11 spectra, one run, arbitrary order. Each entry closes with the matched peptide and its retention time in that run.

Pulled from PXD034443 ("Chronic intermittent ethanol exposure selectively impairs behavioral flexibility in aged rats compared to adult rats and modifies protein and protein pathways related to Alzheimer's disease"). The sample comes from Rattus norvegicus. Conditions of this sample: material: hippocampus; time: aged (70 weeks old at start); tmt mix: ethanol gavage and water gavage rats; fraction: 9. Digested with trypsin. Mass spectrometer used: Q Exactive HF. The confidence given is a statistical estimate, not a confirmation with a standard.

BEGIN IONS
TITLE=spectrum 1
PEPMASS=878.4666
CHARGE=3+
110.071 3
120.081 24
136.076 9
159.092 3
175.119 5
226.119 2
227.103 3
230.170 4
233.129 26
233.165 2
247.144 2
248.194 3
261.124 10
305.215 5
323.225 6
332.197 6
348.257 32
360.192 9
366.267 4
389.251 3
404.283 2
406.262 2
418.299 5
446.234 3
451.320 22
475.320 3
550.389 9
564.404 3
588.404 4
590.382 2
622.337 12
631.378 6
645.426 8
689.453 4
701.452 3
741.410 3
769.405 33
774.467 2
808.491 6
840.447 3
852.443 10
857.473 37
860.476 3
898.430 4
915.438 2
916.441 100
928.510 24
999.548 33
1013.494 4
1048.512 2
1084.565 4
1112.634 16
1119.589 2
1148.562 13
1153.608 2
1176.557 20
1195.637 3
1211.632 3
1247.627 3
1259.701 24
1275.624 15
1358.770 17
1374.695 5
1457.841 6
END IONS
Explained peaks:
y1	175.119
y3	389.251
y5	631.378
y7	857.473
y8	928.510
y9	999.548
y10	1112.634
y11	1259.701
y12	1358.770
y13	1457.841
b1	406.262
b3	622.337
b4	769.405
b5	916.441
b6	1013.494
b7	1176.557
b8	1275.624
b9	1374.695
y7-NH3	840.447
b5-CH4SO	852.443
b5-H2O	898.430
b8-CH4SO	1211.632
a4	741.410
a7	1148.562
a8	1247.627
internal PE	227.103
internal PY-CO	233.129
internal VF	247.144
internal PY	261.124
internal FIA	332.197
internal PYV	360.192
immonium F	120.081
immonium Y	136.076
cleaved tag	305.215
Rank 1: [TMTpro]-TSEFM[Oxidation]PYVVFIAAPELETLR (confident, 99%)
Retention time: 102.5 min

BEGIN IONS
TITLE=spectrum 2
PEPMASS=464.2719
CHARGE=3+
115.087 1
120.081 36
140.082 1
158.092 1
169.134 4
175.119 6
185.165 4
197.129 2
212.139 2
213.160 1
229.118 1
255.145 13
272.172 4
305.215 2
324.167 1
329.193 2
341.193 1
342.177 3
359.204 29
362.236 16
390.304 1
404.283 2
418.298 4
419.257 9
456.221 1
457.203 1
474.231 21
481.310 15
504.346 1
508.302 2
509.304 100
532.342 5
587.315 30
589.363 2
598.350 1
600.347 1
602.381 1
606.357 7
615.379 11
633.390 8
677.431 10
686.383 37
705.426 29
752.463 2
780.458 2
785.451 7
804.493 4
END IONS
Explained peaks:
y1	175.119
y2	272.172
y3	359.204
y4	474.231
y5	587.315
y6	686.383
y7	785.451
b1	362.236
b2	509.304
b3	606.357
b4	705.426
b5	804.493
y1-NH3	158.092
y2-NH3	255.145
y3-H2O	341.193
y3-NH3	342.177
y4-H2O	456.221
y4-NH3	457.203
a2	481.310
a4	677.431
internal PV-CO	169.134
internal VL-CO	185.165
internal PV	197.129
internal VL	213.160
internal LD	229.118
immonium F	120.081
cleaved tag	305.215
Rank 1: [TMTpro]-GFPVVLDSPR (confident, 99%)
Retention time: 71.0 min

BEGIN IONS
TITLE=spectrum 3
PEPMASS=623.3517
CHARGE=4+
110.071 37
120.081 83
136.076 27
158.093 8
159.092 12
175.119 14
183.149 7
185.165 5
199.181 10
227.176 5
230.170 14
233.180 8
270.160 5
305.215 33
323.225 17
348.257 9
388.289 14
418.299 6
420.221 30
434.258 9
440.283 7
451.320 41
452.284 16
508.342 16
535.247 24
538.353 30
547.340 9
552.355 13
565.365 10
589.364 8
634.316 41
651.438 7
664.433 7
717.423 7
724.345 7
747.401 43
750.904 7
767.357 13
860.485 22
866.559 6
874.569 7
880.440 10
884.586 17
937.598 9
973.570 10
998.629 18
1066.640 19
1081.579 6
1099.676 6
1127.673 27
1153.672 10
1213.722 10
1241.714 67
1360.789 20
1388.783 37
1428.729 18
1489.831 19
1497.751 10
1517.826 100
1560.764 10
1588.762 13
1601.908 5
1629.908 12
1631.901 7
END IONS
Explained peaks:
y1	175.119
y4	420.221
y5	535.247
y6	634.316
y7	747.401
y8	860.485
y9	973.570
b1	452.284
b2	884.586
b3	998.629
b4	1127.673
b5	1241.714
b6	1388.783
b7	1517.826
y1-NH3	158.093
b7-NH3 2+	750.904
a4	1099.676
a5	1213.722
a6	1360.789
a7	1489.831
internal II-CO	199.181
internal II	227.176
immonium F	120.081
cleaved tag	305.215
Rank 1: [TMTpro]-FK[TMTpro]NENFEIIIVDTSGR (confident, 99%)
Retention time: 79.9 min

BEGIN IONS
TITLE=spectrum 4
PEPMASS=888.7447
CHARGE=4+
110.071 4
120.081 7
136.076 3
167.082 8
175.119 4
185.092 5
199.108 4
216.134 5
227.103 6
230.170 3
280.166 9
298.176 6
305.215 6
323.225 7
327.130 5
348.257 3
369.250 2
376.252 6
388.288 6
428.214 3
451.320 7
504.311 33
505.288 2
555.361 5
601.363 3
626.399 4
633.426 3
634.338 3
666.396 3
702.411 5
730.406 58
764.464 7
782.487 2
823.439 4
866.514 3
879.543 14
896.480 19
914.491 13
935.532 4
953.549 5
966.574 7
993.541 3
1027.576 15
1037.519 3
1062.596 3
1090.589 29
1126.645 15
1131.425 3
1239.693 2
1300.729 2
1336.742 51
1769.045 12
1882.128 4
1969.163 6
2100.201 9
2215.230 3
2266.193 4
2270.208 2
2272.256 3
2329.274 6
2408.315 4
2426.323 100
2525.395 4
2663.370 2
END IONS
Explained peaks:
y1	175.119
y5	555.361
y6	626.399
y8	782.487
y9	879.543
y10	966.574
y12	1239.693
y13	1336.742
y14	1769.045
y15	1882.128
y16	1969.163
y17	2100.201
y18	2215.230
y19	2272.256
y20	2329.274
y22	2525.395
b1	376.252
b2	504.311
b3	601.363
b4	730.406
b6	914.491
b7	1027.576
b8	1126.645
b6-H2O	896.480
a1	348.257
a4	702.411
internal PS-H2O	167.082
internal PS	185.092
internal PE-CO	199.108
internal PE	227.103
internal PSL-H2O	280.166
internal PSL	298.176
internal PGGD	327.130
internal SLK[TMTpro]	633.426
internal MSLK[TMTpro]	764.464
cleaved tag	305.215
Rank 1: [TMTpro]-AQPEPSLVPGGDMSLK[TMTpro]PLC[Carbamidomethyl]SPGVAPALVR (confident, 99%)
Retention time: 85.9 min

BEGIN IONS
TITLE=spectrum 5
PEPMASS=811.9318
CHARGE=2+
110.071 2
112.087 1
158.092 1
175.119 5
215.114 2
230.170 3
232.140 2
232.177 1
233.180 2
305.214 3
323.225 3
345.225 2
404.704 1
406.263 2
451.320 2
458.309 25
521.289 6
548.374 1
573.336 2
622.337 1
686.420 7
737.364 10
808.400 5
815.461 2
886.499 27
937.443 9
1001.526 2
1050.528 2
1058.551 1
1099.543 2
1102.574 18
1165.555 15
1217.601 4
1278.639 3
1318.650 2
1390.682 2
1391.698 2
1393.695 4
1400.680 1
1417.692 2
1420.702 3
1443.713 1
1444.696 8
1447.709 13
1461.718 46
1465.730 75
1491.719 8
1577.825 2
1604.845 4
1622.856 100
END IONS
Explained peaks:
y1	175.119
y2	232.140
y3	345.225
y4	458.309
y5	573.336
y6	686.420
y7	815.461
y8	886.499
y9	1001.526
y10	1102.574
y11	1217.601
b1	406.263
b2	521.289
b3	622.337
b4	737.364
b5	808.400
b6	937.443
b7	1050.528
b8	1165.555
b9	1278.639
y1-NH3	158.092
y2-NH3	215.114
parent	1622.856
immonium R-NH3	112.087
cleaved tag	305.214
Rank 1: [TMTpro]-TDTDAELDLIGR (confident, 99%)
Retention time: 67.4 min

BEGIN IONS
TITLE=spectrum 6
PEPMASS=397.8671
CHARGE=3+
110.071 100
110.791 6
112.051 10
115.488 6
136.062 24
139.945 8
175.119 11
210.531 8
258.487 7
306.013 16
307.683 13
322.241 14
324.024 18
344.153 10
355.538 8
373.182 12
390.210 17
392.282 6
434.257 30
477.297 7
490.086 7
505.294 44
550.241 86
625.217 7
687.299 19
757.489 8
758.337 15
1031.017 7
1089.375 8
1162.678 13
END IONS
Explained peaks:
y1	175.119
y3	390.210
y4	550.241
y5	687.299
y5 2+	344.153
y6	758.337
b1	434.257
b2	505.294
y3-NH3	373.182
a2	477.297
immonium H	110.071
Rank 1: [TMTpro]-EAHC[Carbamidomethyl]QSR (confident, 99%)
Retention time: 17.1 min

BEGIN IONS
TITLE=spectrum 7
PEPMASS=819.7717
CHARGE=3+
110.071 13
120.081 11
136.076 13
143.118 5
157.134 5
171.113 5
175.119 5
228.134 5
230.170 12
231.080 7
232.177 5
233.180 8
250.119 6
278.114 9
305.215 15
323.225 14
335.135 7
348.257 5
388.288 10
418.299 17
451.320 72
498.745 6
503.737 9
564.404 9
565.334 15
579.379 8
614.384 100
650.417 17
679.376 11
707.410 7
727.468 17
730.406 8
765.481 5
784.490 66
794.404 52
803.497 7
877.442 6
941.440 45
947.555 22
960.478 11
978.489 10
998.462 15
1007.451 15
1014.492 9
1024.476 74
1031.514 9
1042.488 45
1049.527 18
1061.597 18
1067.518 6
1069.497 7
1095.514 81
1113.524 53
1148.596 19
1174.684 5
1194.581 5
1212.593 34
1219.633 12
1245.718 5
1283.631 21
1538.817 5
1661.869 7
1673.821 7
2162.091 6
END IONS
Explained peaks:
y1	451.320
y2	614.384
y3	727.468
y4	784.490
y5	947.555
y6	1061.597
y7	1174.684
y8	1245.718
b1	418.299
b2	565.334
b3	679.376
b4	794.404
b5	941.440
b6	1042.488
b7	1113.524
b8	1212.593
b9	1283.631
b12	1673.821
b4-CH4SO	730.406
b5-CH4SO	877.442
b6-CH4SO	978.489
b6-H2O	1024.476
b7-CH4SO	1049.527
b7-H2O	1095.514
b8-CH4SO	1148.596
b8-H2O	1194.581
b9-CH4SO	1219.633
a6	1014.492
internal AV-CO	143.118
internal AV	171.113
internal LN	228.134
internal NY-CO	250.119
internal NY	278.114
internal NYG	335.135
immonium Y	136.076
cleaved tag	305.215
Rank 1: [TMTpro]-LM[Oxidation]NDM[Oxidation]TAVALNYGIYK[TMTpro] (confident, 99%)
Retention time: 78.5 min

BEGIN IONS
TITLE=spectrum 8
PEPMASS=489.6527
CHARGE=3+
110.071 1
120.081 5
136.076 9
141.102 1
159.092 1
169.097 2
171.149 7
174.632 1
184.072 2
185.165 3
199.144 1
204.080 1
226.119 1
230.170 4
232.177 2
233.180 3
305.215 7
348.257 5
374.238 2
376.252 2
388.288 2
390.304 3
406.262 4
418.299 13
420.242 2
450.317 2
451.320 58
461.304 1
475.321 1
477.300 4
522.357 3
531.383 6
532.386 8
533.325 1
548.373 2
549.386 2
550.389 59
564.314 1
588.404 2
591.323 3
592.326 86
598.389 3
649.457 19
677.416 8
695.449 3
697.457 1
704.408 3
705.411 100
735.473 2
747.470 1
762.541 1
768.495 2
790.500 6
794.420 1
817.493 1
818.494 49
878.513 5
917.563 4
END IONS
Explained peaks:
y1	451.320
y2	550.389
y3	649.457
y4	762.541
b1	406.262
b2	477.300
b3	592.326
b4	705.411
b5	818.494
b6	917.563
a4	677.416
a5	790.500
internal VV-CO	171.149
internal VV	199.144
cleaved tag	305.215
Rank 1: [TMTpro]-TADLLVVK[TMTpro] (confident, 99%)
Retention time: 71.9 min

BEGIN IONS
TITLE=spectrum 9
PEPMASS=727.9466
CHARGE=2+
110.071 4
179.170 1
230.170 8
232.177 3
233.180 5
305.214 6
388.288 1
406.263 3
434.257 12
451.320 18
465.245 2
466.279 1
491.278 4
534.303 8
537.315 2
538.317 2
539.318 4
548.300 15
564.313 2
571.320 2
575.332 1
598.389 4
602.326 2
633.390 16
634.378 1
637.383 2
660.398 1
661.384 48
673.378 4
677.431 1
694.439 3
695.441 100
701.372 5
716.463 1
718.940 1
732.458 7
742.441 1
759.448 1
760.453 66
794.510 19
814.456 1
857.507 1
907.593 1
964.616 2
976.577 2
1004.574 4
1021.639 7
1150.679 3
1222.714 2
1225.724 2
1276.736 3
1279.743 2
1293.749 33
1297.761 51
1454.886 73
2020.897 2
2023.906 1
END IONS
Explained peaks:
y1	451.320
y2	598.389
y3	695.441
y4	794.510
y5	907.593
y6	964.616
y7	1021.639
b1	434.257
b2	491.278
b3	548.300
b4	661.384
b5	760.453
b6	857.507
b7	1004.574
y3-H2O	677.431
b5-H2O	742.441
a1	406.263
a4	633.390
a5	732.458
a7	976.577
parent-H2O 2+	718.940
parent	1454.886
cleaved tag	305.214
Rank 1: [TMTpro]-EGGIVPFK[TMTpro] (confident, 99%)
Retention time: 67.2 min

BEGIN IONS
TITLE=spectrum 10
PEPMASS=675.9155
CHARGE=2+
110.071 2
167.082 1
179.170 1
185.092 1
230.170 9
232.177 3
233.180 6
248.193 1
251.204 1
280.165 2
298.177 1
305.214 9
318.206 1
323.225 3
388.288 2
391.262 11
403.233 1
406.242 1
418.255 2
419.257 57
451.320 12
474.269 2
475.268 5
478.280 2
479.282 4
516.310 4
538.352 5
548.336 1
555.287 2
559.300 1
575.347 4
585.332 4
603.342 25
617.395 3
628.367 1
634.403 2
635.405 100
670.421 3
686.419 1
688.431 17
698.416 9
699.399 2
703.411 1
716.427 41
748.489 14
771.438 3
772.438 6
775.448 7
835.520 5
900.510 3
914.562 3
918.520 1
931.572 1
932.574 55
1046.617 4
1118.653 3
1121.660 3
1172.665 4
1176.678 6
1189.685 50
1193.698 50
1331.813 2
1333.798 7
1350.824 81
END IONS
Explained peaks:
y1	451.320
y2	538.352
y3	635.405
y4	748.489
y5	835.520
y6	932.574
b1	419.257
b2	516.310
b3	603.342
b4	716.427
b6	900.510
y3-H2O	617.395
y6-H2O	914.562
b3-H2O	585.332
b4-H2O	698.416
b4-NH3	699.399
a1	391.262
a3	575.347
a4	688.431
parent	1350.824
internal PS-H2O	167.082
internal PS	185.092
internal PSL-H2O	280.165
internal PSL	298.177
cleaved tag	305.214
Rank 1: [TMTpro]-NPSLPSK[TMTpro] (confident, 99%)
Retention time: 43.6 min

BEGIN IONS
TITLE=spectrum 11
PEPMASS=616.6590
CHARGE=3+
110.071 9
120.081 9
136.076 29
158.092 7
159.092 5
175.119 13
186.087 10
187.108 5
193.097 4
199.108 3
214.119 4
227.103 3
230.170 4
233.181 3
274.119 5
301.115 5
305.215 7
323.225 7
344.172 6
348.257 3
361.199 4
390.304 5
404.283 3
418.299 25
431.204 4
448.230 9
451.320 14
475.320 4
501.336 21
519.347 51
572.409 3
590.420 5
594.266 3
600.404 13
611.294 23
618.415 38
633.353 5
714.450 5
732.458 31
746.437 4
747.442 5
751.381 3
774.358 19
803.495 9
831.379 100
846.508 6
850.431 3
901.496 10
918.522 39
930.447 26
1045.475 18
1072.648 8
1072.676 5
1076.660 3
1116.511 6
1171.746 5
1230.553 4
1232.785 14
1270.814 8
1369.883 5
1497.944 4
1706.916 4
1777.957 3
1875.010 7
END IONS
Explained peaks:
y1	175.119
y2	361.199
y3	448.230
y4	611.294
y5	774.358
y6	831.379
y7	930.447
y8	1045.475
y9	1116.511
y10	1230.553
b1	418.299
b2	519.347
b3	618.415
b4	732.458
b5	803.495
b6	918.522
y1-NH3	158.092
y2-NH3	344.172
y3-NH3	431.204
y4-NH3	594.266
b2-H2O	501.336
b3-H2O	600.404
b4-H2O	714.450
b6-NH3	901.496
a1	390.304
a3	590.420
internal NA	186.087
internal VN	214.119
internal SW	274.119
internal NAD	301.115
immonium Y	136.076
immonium W	159.092
cleaved tag	305.215
Rank 1: [TMTpro]-LTVNADVGYYSWR (confident, 99%)
Retention time: 77.2 min